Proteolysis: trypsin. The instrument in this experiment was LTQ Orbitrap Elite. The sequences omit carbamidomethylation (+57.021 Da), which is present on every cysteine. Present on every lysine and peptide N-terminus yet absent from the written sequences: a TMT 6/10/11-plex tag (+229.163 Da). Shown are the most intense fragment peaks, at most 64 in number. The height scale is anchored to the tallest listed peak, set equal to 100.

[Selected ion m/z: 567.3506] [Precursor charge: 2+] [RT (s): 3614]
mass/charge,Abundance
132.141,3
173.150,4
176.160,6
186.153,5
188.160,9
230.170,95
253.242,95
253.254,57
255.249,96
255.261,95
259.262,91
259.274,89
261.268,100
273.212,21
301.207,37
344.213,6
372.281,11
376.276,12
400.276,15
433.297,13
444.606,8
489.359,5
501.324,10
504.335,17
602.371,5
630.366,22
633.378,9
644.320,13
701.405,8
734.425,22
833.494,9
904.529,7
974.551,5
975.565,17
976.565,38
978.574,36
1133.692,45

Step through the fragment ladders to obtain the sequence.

The precursor at m/z 567.3506 with charge 2+ has a neutral mass of 1132.687 Da.

y ions, from the C-terminus, starting at water plus a proton (19.018):
y1 376.276: +357.258 = K(+229.16)
y2 433.297: +57.021 = G
y3 504.335: +71.038 = A
y4 633.378: +129.043 = E
y5 734.425: +101.047 = T
y6 833.494: +99.069 = V
Final y -> MH+: 300.20 = A with the terminal +229.16

The b series goes from the N-terminus, and its starting value is a proton (1.007):
b1 301.207: +300.200 = A with the terminal +229.16
b2 400.276: +99.069 = V
b3 501.324: +101.048 = T
b4 630.366: +129.042 = E
b5 701.405: +71.039 = A
Final b -> MH+ less water: 414.28 = possibly G + K(+229.16)

AVTEAGK matches; calculated mass 1132.686 Da.

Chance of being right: 99%
Interpreted peaks: 230.170 is whole tag, 1133.692 is parent+, 301.207 is b1+, 630.366 is b4+, 734.425 is y5+, 273.212 is a1+, 504.335 is y3+, 400.276 is b2+, 433.297 is y2+, 376.276 is y1+, 372.281 is a2+, 501.324 is b3+, 633.378 is y4+, 833.494 is y6+, 701.405 is b5+, 602.371 is a4+